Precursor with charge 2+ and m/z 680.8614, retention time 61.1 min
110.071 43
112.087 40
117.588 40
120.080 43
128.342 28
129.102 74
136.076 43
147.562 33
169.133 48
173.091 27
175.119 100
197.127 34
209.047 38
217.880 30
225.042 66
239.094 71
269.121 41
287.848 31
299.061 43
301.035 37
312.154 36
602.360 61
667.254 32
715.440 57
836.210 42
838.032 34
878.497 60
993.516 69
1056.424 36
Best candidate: NGPVDYIIVTNR
Conf.: very likely, 90%
Modified residues: none; Mass error: -4.7 ppm; Share of listed intensity explained: 38%; Backbone bonds with an ion: 6 of 11; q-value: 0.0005; Species: Nitrospira moscoviensis
What each peak is:
112.087 R-NH3 immonium
136.076 Y immonium
175.119 y(1)
269.121 b(3)
312.154 internal PVD
602.360 y(5)
715.440 y(6)
878.497 y(7)
993.516 y(8)

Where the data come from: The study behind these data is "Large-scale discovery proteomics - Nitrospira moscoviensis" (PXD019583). Organism: Nitrospira moscoviensis. Experimental condition: run type: fraction series; strain: M-1; genome: NZ_CP011801.1; material: cells; medium: NOB mineral salts medium with nitrite; setting: membrane bioreactor, steady state; extract: soluble protein fraction, high pH reversed-phase fractionated; fraction: high pH fraction 5. Digestion was done with trypsin. Instrument for these spectra: Q Exactive.